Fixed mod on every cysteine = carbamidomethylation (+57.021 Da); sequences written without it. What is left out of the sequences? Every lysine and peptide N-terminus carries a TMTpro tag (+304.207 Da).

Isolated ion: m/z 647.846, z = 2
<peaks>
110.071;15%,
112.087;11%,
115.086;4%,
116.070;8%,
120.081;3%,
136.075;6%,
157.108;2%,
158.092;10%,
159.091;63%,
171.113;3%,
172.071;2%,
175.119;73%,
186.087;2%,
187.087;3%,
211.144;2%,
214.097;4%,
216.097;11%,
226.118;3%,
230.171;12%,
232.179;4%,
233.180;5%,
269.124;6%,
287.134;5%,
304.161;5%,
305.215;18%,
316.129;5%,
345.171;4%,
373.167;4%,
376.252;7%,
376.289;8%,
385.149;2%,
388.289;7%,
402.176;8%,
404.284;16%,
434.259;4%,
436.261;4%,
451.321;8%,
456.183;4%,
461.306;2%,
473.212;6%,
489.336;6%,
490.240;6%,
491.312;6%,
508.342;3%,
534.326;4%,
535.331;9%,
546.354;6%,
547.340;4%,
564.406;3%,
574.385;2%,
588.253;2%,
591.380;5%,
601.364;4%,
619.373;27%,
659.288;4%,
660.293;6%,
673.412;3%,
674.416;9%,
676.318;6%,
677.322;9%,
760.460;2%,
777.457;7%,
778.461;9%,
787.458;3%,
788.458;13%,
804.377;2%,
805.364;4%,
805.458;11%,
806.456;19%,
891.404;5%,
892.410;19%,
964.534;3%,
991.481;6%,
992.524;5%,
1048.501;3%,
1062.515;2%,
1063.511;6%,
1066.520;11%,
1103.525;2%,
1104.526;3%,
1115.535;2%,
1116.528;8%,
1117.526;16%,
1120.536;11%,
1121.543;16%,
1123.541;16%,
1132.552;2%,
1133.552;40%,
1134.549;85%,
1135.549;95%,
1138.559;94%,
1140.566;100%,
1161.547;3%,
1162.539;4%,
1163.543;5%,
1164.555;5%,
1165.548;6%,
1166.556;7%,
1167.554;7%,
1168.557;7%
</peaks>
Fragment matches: imm R-NH3 at 112.087, y1-H2O at 157.108, y1-NH3 at 158.092, imm W at 159.091, y1 at 175.119, y2-NH3 at 287.134, y2 at 304.161, intact tag at 305.215, a1 at 376.289, int. SQW at 402.176, b1 at 404.284, y3-NH3 at 473.212, y3 at 490.240, b2 at 491.312, int. SQWW at 588.253, a3 at 591.380, b3-H2O at 601.364, b3 at 619.373, y4-NH3 at 659.288, y4 at 676.318, a4 at 777.457, y5 at 804.377, b4 at 805.458, y6 at 891.404
Likeliest peptide: VSQWWER [secure, 99%]
Modified residues: only the fixed ones | Theoretical neutral mass: 1293.6791 Da | Bonds covered: 6 of 6 | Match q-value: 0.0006 | Protein: Very-long-chain (3R)-3-hydroxyacyl-CoA dehydratase 3 (HACD3, Q9P035) | Position in protein: 86-92 | Protein's organism: Homo sapiens | Neutral mass: 1293.677 Da | Stretches of unproven order: none

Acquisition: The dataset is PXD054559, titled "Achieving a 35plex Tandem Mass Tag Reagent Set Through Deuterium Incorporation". Species of origin: Homo sapiens. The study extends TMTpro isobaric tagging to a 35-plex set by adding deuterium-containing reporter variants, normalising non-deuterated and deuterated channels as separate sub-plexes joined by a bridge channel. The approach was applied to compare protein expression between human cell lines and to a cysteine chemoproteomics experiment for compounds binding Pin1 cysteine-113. Conditions of this sample: material: cells. The protease here was trypsin. Ion dissociation was performed by HCD.